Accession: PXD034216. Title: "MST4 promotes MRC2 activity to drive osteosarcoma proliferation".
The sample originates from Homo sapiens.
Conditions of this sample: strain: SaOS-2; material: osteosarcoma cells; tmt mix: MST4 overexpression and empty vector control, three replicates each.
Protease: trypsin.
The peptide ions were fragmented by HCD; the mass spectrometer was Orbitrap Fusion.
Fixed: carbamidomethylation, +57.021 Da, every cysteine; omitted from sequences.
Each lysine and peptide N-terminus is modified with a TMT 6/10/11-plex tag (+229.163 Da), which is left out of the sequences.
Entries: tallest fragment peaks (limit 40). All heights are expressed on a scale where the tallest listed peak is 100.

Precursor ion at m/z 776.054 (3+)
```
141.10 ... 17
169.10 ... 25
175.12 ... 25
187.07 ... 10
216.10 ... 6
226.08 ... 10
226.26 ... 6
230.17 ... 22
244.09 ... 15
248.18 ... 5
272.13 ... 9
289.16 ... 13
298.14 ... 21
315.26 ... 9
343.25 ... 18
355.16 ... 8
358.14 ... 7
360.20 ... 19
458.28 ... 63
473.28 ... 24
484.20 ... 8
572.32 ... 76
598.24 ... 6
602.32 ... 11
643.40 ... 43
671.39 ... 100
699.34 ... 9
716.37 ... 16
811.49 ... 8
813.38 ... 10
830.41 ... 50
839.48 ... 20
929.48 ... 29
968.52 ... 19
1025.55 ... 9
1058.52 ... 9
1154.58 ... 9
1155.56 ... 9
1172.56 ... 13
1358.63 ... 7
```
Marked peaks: 175.12: y1 +R, 289.16: y2 +N, 360.20: y3 +A, 473.28: y4 +L, 602.32: y5 +E, 716.37: y6 +N, 830.41: y7 +N, 929.48: y8 +V, 1058.52: y9 +E, 1172.56: y10 +N, 1358.63: y12 +GE, 343.25: b1 +I, 458.28: b2 +N[Deamidated], 572.32: b3 +N, 671.39: b4 +V, 839.48: b6 +PA, 968.52: b7 +E, 1025.55: b8 +G, 1154.58: b9 +E, 272.13: y2-NH3, 699.34: y6-NH3, 813.38: y7-NH3, 315.26: a1, 643.40: a4, 141.10: int PA-CO, 169.10: int PA, 187.07: int EG, 216.10: int EN-CO, 226.08: int EN-H2O, 244.09: int EN, 298.14: int PAE, 355.16: int PAEG, 358.14: int NNE, 484.20: int PAEGE, 230.17: tag ion
Best hit: IN[Deamidated]NVPAEGENEVNNELANR
Probability correct: 95%
Alternative assignments: -
Modifications: deamidation on N2; Calculated mass: 2325.1400 Da; Bond coverage: 17 of 18; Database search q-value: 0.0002; Taxon: Homo sapiens; Order not fixed by the main ion series: P5-A6